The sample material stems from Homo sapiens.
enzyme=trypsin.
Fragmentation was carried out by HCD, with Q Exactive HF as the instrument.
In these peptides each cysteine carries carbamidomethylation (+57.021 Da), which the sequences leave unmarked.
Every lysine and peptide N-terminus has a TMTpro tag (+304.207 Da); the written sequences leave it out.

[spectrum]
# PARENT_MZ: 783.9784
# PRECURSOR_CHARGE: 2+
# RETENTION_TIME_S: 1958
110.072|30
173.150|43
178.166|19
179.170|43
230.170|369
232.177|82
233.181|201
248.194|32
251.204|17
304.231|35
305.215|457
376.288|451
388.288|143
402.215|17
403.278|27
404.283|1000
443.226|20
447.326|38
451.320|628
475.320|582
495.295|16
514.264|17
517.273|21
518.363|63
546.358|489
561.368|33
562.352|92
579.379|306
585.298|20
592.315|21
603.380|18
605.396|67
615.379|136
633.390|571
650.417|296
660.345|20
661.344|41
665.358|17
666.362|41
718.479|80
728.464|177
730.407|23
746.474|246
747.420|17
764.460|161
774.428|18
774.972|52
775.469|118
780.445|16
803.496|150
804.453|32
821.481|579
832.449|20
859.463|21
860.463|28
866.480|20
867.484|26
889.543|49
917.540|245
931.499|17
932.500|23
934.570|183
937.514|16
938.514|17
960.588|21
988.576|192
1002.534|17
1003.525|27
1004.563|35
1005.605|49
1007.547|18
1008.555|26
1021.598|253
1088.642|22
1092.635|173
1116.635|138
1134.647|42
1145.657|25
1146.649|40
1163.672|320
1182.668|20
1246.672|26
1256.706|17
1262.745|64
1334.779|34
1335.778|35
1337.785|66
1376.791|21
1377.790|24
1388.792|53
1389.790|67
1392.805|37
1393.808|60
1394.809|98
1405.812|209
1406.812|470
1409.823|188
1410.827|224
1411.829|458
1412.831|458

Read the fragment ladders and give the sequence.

Neutral precursor mass: 1565.942 Da, from m/z 783.9784 at charge 2+.

The y-ion series, read from the C-terminus, with a start of 19.018 (water plus a proton):
y1 451.320: +432.302 = K(+304.21)
y2 579.379: +128.059 = Q
y3 650.417: +71.038 = A
y4 764.460: +114.043 = N
y5 821.481: +57.021 = G
y6 934.570: +113.089 = L/I
y7 1021.598: +87.028 = S
y8 1092.635: +71.037 = A
y9 1163.672: +71.037 = A
From the end of the y ladder to the whole peptide (MH+): 403.28 = V with the terminal +304.21

Stepping through the b ions from the N-terminus, beginning from a proton (1.007):
b1 404.283: +403.276 = V with the terminal +304.21
b2 475.320: +71.037 = A
b3 546.358: +71.038 = A
b4 633.390: +87.032 = S
b5 746.474: +113.084 = L/I
b6 803.496: +57.022 = G
b7 917.540: +114.044 = N
b8 988.576: +71.036 = A
b9 1116.635: +128.059 = Q
From the last b ion up to MH+ less water: 432.30 = K(+304.21)

Record: peptide VAASIGNAQK, matched; mass 1565.939 Da, calculated. The masses do not tell L from I, so that choice is not read from the ladders.

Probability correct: 99%
Peaks accounted for:
404.28  b1
451.32  y1
475.32  b2
821.48  y5
633.39  b4
546.36  b3
305.22  whole tag
376.29  a1
1163.67  y9
579.38  y2
650.42  y3
1021.60  y7
746.47  b5
917.54  b7
988.58  b8
934.57  y6
728.46  b5-H2O
1092.64  y8
764.46  y4
803.50  b6
1116.64  b9
615.38  b4-H2O
775.47  precursor-NH3(2+)
562.35  y2-NH3
718.48  a5
605.40  a4
518.36  a3
774.97  precursor-H2O(2+)
889.54  a7
1146.65  y9-NH3
447.33  a2
1004.56  y7-NH3
561.37  y2-H2O
804.45  y5-NH3
1145.66  y9-H2O
1088.64  a9